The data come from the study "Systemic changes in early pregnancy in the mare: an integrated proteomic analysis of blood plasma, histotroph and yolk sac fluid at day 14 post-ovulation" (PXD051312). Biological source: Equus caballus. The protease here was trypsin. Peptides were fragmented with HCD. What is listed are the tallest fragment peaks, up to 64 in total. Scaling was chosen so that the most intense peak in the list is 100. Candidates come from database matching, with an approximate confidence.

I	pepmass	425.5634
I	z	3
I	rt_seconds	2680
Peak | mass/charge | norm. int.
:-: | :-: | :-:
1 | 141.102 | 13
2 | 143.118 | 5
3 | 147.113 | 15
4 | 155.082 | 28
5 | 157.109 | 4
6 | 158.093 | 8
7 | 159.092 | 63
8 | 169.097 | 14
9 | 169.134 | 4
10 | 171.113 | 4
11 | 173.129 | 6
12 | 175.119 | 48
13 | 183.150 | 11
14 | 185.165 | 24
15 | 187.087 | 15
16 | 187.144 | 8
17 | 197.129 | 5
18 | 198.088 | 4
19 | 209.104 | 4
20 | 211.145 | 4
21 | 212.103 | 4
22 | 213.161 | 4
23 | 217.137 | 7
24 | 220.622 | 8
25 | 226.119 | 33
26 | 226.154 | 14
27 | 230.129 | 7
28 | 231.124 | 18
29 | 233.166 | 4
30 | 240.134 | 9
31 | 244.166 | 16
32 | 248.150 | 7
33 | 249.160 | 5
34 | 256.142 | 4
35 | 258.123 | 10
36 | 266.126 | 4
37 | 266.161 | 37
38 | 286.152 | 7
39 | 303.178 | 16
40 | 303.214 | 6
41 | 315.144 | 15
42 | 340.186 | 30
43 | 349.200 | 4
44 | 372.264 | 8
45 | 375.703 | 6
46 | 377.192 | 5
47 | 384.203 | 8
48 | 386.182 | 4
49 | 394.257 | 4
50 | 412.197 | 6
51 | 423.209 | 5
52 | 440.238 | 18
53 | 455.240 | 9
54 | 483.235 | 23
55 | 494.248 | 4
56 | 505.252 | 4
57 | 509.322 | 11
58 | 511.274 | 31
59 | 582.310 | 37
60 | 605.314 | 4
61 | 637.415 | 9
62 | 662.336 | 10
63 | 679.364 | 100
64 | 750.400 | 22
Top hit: QHAQLTRHQR
Confidence: 0.85
Modified residues: none; Elemental formula: C52H87N23O15; Precursor mass error: -5.3 ppm; Explained intensity: 30%; Bond coverage: 6 of 9; Source protein: Zinc finger protein 565 (ZNF565, A0A9L0SPP8); Location: 423-432; Order not shown by the fragments: Q1-H2, A3-L5
Ion assignments:
y1 175.119
y2 303.178
y3 440.238
y3++ 220.622
y5++ 349.200
b2 266.126
b6 679.364
b6++ 340.186
y1-H2O 157.109
y1-NH3 158.093
y2-NH3 286.152
y3-NH3 423.209
b6-NH3 662.336